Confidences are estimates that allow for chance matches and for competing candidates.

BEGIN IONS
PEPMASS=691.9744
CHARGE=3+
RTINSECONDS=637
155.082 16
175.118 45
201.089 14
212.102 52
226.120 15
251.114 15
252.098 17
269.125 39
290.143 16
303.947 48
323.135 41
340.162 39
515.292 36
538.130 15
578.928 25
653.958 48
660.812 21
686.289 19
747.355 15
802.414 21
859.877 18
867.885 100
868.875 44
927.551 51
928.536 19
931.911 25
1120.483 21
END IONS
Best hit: NPGAPNC[Carbamidomethyl]DKTGC[Carbamidomethyl]GETPKN[Deamidated]R [highly likely]
Molecular formula: C81H132N28O32S2; Calculated monoisotopic mass: 2072.9004 Da; Mass error: +0.5 ppm; Explained intensity: 65%; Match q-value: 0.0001; Source protein: Sarcalumenin (Srl, Q7TQ48); Residues: 450-468; Organism: Mus musculus; Neutral mass: 2072.901 Da
Fragment matches:
* 155.082 = int. PG
* 175.118 = y_1
* 212.102 = b_2
* 226.120 = int. PGA
* 251.114 = b_3-H2O
* 252.098 = b_3-NH3
* 269.125 = b_3
* 290.143 = y_2
* 323.135 = b_4-NH3
* 340.162 = b_4
* 515.292 = y_4
* 653.958 = y_18+++
* 686.289 = parent-NH3+++
* 802.414 = y_7
* 867.885 = y_15++
* 931.911 = y_17++

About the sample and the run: The sample derives from Mus musculus. The sample was digested using trypsin. Instrument = Q Exactive HF; fragmentation = HCD.